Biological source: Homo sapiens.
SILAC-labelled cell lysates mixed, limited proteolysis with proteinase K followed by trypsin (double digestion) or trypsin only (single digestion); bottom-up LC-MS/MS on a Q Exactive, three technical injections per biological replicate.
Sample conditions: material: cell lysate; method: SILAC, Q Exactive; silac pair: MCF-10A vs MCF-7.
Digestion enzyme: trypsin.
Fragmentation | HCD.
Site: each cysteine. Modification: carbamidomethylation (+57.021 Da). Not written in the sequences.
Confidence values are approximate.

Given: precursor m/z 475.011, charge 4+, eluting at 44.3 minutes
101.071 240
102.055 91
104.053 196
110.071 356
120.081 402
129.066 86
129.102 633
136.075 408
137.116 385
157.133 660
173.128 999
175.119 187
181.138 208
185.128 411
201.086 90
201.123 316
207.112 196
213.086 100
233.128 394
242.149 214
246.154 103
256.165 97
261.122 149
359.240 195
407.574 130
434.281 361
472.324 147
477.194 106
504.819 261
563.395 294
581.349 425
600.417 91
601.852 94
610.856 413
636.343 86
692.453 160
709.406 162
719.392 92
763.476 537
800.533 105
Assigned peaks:
173.128  a2
610.856  y11^2+
136.075  imm. Y
110.071  imm. H
201.123  b2
504.819  y9^2+
359.240  y3
175.119  y1
472.324  y4
407.574  y11^3+
477.194  internal PYTD
800.533  y7
246.154  y2
601.852  y11-H2O^2+
600.417  y5
Hits:
1. TVPYTDPDHASLKILAR [99%]
Mods: none
Chemical formula: C85H137N23O26
Monoisotopic mass: 1896.0105 Da
Order taken from the database: T1-V2, P3-D6, P7-D8, H9-A10, S11-L12